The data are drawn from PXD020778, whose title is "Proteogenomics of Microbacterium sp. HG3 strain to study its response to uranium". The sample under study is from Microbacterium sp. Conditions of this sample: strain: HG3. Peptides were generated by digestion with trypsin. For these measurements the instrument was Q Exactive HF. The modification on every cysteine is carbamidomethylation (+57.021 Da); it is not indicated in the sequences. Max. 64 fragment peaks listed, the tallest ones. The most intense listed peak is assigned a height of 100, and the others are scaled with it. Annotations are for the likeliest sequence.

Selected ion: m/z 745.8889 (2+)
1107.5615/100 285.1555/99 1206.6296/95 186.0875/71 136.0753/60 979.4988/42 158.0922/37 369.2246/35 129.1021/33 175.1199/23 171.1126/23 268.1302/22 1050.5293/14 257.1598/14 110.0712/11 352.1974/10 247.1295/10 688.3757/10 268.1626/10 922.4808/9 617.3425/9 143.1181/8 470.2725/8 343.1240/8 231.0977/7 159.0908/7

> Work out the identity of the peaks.
y11 = 1107.5615 | b3 = 285.1555 | y12 = 1206.6296 | b2 = 186.0875 | Imm-Y = 136.0753 | y9 = 979.4988 | a2 = 158.0922 | y3 = 369.2246 | y1 = 175.1199 | internal-AV = 171.1126 | b3-NH3 = 268.1302 | y10 = 1050.5293 | a3 = 257.1598 | y3-NH3 = 352.1974 | y6 = 688.3757 | y8 = 922.4808 | y5 = 617.3425 | internal-AV-CO = 143.1181 | y4 = 470.2725

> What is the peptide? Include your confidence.
* NAVVGAGYAAFTPPR (confidence 99%)

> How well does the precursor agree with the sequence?
The calculated m/z comes out at 745.8912, for an error of -3.0 ppm.

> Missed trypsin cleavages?
The peptide contains none.

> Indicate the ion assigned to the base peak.
The ion at m/z 1107.5615 is y11, corresponding to the last 11 residues (GAGYAAFTPPR), charge 1+.